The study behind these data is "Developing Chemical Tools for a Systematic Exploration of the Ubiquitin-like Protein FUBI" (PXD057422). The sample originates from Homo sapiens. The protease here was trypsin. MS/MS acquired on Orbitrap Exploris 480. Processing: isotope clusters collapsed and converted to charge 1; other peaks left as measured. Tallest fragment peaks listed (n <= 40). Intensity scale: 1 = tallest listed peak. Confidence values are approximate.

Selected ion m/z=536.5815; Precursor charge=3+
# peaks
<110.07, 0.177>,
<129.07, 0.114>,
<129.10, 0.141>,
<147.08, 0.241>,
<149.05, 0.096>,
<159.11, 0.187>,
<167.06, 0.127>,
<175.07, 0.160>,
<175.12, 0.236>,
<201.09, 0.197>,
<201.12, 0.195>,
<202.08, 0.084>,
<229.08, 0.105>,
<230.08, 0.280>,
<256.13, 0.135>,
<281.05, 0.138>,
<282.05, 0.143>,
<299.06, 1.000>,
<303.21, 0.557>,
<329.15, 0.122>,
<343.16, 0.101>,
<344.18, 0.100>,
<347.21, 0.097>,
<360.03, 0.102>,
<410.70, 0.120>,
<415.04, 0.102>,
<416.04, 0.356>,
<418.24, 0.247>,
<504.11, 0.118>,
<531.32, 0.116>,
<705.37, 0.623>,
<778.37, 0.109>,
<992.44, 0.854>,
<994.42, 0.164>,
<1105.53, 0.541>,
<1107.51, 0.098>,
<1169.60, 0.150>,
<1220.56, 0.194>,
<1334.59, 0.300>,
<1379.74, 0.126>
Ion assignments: -
Leading candidate: unidentified
Precursor neutral mass: 1606.723 Da